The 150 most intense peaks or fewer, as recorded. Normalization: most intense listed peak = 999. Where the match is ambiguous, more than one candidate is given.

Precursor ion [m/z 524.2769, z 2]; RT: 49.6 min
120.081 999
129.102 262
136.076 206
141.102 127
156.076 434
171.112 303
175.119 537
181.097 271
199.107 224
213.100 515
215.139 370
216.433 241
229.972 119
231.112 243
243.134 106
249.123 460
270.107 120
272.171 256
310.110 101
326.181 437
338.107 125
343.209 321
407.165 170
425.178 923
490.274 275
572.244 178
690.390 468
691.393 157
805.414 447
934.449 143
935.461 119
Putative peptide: LEDSLFPAR
Chance of being right: 50%
Also possible: IEDSLFPAR (confidence 50%)
Precursor neutral mass: 1046.539 Da
Ion assignments (top candidate):
- immonium F, 120.081
- y1, 175.119
- y6, 690.390
- y7, 805.414
- y3-NH3, 326.181
- a2, 215.139
- y3, 343.209
- y4, 490.274
- y6 isotope, 691.393
- y8, 934.449
- b2, 243.134

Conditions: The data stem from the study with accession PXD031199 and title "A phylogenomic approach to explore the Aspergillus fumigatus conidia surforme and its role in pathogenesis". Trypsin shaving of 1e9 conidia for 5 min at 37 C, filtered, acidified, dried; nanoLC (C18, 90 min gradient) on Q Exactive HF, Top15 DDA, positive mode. Sample details: material: conidial surface peptides (trypsin shaving); medium: potato dextrose agar. Proteolytic enzyme: trypsin. Data acquired on Q Exactive HF.